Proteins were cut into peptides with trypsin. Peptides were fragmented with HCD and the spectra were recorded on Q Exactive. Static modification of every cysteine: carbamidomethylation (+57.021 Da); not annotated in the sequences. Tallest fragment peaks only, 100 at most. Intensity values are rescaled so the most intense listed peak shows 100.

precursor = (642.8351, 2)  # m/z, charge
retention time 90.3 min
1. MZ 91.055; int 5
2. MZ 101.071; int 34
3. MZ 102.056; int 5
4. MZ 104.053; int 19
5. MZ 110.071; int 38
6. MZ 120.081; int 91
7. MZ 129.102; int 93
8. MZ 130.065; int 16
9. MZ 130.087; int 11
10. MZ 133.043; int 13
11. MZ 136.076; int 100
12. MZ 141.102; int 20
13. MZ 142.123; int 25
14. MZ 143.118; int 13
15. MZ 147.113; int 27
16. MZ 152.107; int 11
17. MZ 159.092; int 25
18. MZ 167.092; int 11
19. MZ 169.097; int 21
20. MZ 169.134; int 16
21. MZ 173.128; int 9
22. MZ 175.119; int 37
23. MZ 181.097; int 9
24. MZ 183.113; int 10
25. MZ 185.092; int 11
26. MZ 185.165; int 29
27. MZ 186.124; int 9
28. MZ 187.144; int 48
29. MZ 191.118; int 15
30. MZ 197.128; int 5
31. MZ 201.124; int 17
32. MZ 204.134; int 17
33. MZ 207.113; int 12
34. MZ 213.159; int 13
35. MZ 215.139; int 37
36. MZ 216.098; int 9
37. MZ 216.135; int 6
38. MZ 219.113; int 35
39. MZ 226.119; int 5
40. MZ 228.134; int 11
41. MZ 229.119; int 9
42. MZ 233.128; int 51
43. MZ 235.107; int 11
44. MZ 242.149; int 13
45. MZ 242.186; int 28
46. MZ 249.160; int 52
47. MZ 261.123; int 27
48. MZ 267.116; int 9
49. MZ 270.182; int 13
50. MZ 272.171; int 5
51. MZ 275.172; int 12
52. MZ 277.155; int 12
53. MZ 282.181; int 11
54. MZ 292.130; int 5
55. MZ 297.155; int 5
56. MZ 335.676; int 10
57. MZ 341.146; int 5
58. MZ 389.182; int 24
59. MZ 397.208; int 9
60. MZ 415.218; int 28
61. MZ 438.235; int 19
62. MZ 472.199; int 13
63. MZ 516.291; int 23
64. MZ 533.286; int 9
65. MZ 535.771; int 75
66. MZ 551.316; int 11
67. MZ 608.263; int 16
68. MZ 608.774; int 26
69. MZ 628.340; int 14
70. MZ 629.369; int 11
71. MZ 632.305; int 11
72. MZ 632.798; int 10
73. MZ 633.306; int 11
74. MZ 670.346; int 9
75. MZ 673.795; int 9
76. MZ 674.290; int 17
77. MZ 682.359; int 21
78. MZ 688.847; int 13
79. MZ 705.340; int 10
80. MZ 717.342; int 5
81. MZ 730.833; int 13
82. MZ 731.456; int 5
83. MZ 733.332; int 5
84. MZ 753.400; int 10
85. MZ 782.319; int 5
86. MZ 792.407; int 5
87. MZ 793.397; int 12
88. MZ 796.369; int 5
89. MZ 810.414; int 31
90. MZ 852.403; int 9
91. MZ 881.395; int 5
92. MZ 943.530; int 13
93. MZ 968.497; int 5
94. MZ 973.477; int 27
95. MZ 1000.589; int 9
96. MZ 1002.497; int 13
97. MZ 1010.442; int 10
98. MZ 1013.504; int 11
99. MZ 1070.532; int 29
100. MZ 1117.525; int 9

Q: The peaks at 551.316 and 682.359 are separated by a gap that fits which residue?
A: The peaks are 131.043 apart, matching methionine (M) with residue mass 131.040.

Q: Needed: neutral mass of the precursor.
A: 1283.656 Da, which is the difference m/z − 1.00728 multiplied by 2.

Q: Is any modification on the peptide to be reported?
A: The answer is no.

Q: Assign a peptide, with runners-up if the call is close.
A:
- LTPYQMLYAGK	99%

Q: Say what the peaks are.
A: Imm-Q 101.07 | Imm-M 104.05 | y1-H2O 129.10 | y1-NH3 130.09 | Imm-Y 136.08 | y1 147.11 | y2-H2O 186.12 | a2 187.14 | b2-H2O 197.13 | y2 204.13 | b2 215.14 | y3 275.17 | int(YAG) 292.13 | int(PYQ) 389.18 | y4 438.24 | y9(2+) 535.77 | y5 551.32 | int(PYQML) 633.31 | y6 682.36 | y7-NH3 793.40 | int(PYQMLY) 796.37 | y7 810.41 | y8 973.48 | y9 1070.53